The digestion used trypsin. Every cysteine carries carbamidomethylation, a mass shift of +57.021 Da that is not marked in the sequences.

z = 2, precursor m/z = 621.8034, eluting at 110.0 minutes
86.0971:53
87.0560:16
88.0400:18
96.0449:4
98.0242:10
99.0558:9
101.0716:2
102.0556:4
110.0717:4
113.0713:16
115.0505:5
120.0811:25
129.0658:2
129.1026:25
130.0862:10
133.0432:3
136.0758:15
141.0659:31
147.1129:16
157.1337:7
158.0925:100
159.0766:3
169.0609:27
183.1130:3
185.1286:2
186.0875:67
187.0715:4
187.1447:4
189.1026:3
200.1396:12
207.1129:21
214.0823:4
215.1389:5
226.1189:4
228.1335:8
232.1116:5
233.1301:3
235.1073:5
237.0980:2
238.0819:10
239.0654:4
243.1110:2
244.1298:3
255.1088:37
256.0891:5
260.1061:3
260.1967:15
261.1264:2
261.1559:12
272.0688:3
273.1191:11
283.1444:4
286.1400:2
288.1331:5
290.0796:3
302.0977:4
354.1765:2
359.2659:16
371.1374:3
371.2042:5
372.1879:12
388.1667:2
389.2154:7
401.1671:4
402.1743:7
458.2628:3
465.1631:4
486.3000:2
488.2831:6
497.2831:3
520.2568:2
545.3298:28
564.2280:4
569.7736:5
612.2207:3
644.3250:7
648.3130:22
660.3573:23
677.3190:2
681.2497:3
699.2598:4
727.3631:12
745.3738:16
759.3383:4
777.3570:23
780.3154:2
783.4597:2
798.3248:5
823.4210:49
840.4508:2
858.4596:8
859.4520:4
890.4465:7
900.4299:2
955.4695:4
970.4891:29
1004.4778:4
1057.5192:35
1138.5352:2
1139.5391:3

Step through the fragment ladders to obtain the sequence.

The neutral mass of the precursor (m/z 621.8034, 2+) is 1241.592 Da.

The y ladder begins at 19.018 (water plus a proton) and is read from the C-terminus:
y1 147.1129: +128.0951 = K
y2 260.1967: +113.0838 = L/I
y3 359.2659: +99.0692 = V
y? 545.3298: +186.0639 = a gap that may be W, or A + D, or E + G (this step gives no order)
y? 660.3573: +115.0275 = D
y? 823.4210: +163.0637 = Y
y? 970.4891: +147.0681 = F
y? 1057.5192: +87.0301 = S
From the last y ion to the whole peptide (MH+): 185.08 = a gap that may be A + N, or G + Q (this step gives no order)

b series | from N-terminus | start H+ (1.007):
b2 186.0875: +185.0802 = a gap that may be A + N, or G + Q (this step gives no order)
b3 273.1191: +87.0316 = S

So far the sequence reads <185.0802>SFYD<186.0639>VLK, with masses in place of the unread parts. I and L are not distinguished.

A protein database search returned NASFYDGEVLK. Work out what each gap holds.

NA accounts for the 185.0802 gap (calc. 185.080).
GE accounts for the 186.0639 gap (calc. 186.064).
Calculated mass 1241.593 Da; observed 1241.592 Da.

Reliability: 99%
Ions assigned: 147.11 -> y1 +K | 260.20 -> y2 +L | 359.27 -> y3 +V | 545.33 -> y5 +GE | 660.36 -> y6 +D | 823.42 -> y7 +Y | 970.49 -> y8 +F | 1057.52 -> y9 +S | 186.09 -> b2 +NA | 273.12 -> b3 +S | 129.10 -> y1-H2O | 130.09 -> y1-NH3 | 520.26 -> y9-H2O++ | 169.06 -> b2-NH3 | 255.11 -> b3-H2O | 402.17 -> b4-H2O | 681.25 -> b6-NH3 | 87.06 -> a1 | 158.09 -> a2 | 141.07 -> internal AS-H2O | 159.08 -> internal AS | 187.07 -> internal GE | 207.11 -> internal SF-CO | 235.11 -> internal SF | 286.14 -> internal GEV | 302.10 -> internal DGE | 401.17 -> internal DGEV | 465.16 -> internal YDGE | 86.10 -> Imm-L/I | 88.04 -> Imm-D | 102.06 -> Imm-E | 120.08 -> Imm-F | 136.08 -> Imm-Y
Likely interfering peptide: KSEIGETLNIECVQNK, charge 3, m/z 621.32; its peaks: 261.16 -> y2 | 389.22 -> y3 | 458.26 -> b4 | 488.28 -> y4 | 644.33 -> b6 | 648.31 -> y5 | 745.37 -> b7 | 777.36 -> y6 | 858.46 -> b8 | 890.45 -> y7 | 1004.48 -> y8